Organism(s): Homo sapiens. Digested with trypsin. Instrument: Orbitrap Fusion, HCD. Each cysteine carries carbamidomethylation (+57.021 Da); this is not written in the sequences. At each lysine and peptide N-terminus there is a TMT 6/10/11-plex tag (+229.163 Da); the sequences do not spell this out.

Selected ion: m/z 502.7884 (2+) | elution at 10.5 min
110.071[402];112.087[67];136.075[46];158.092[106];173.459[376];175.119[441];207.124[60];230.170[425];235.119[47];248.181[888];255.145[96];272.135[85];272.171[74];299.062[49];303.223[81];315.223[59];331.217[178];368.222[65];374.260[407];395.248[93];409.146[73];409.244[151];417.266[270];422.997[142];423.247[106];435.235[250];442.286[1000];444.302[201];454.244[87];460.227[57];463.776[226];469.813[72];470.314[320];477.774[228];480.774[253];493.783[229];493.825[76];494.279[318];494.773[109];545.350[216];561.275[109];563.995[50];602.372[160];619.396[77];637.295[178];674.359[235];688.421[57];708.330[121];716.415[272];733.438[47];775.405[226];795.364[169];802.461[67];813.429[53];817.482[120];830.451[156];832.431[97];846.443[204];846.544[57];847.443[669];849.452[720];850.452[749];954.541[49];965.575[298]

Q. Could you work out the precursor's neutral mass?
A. Multiplying (m/z − 1.00728) by 2 gives a neutral mass of 1003.562 Da.

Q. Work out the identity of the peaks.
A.
  175.12 y1
  460.23 y4
  561.28 y5
  674.36 y6
  331.22 b1
  444.30 b2
  545.35 b3
  602.37 b4
  716.42 b5
  830.45 b6
  158.09 y1-NH3
  272.14 y2-NH3
  813.43 b6-NH3
  303.22 a1
  688.42 a5
  802.46 a6
  493.78 p-H2O++
  494.28 p-NH3++
  112.09 Imm-R-NH3
  230.17 tag ion

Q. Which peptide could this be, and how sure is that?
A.
* TLTGNNR | 99%